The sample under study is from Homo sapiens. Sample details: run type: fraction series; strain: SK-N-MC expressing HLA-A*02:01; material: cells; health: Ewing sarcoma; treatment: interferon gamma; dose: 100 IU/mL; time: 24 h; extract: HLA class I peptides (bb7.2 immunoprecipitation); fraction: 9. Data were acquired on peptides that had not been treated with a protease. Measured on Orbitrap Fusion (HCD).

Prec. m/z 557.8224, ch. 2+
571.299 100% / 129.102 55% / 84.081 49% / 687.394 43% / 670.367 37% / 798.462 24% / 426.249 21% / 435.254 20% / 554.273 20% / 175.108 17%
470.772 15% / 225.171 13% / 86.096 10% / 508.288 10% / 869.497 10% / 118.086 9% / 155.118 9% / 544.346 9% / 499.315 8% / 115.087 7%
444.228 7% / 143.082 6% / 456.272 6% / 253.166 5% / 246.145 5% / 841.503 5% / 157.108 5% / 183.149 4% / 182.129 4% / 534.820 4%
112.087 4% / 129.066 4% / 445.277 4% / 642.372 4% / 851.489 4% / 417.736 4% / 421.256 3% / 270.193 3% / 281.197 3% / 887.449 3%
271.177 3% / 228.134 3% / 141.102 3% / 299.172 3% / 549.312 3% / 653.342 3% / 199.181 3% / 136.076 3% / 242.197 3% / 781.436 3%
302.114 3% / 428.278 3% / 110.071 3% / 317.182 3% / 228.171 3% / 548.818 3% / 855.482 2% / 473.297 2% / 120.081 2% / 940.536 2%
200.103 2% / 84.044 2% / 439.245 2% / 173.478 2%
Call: RIWDVKAAGV
Conf.: almost certain, 99%
Alternatives: none found
Formula: C51H83N15O13
Calculated monoisotopic mass: 1113.6295 Da
Mass error: +0.7 ppm
Intensity explained: 69%
Bonds covered: 8 of 9
Protein: Peroxisomal targeting signal 2 receptor (PEX7, O00628)
Marked peaks: 571.30: b4 | 84.08: imm. K-NH3 | 670.37: b5 | 798.46: b6 | 426.25: b7-H2O^2+ | 435.25: b7^2+ | 554.27: b4-NH3 | 175.11: y2 | 470.77: b8^2+ | 86.10: imm. L/I | 869.50: b7 | 118.09: y1 | 544.35: y6 | 115.09: int(AA-CO) | 143.08: int(AA) | 456.27: b3 | 253.17: b2-NH3 | 246.15: y3 | 841.50: a7 | 112.09: imm. R-NH3 | 129.07: int(AG) | 445.28: y5 | 642.37: a5 | 851.49: b7-H2O | 270.19: b2 | 271.18: int(KAA) | 228.13: y3-H2O | 299.17: y4-H2O | 549.31: parent-NH3^2+ | 653.34: b5-NH3 | 242.20: a2 | 781.44: b6-NH3 | 302.11: int(WD) | 428.28: a3 | 317.18: y4 | 228.17: int(VK) | 548.82: parent-H2O^2+ | 940.54: b8 | 200.10: int(AAG) | 439.25: b3-NH3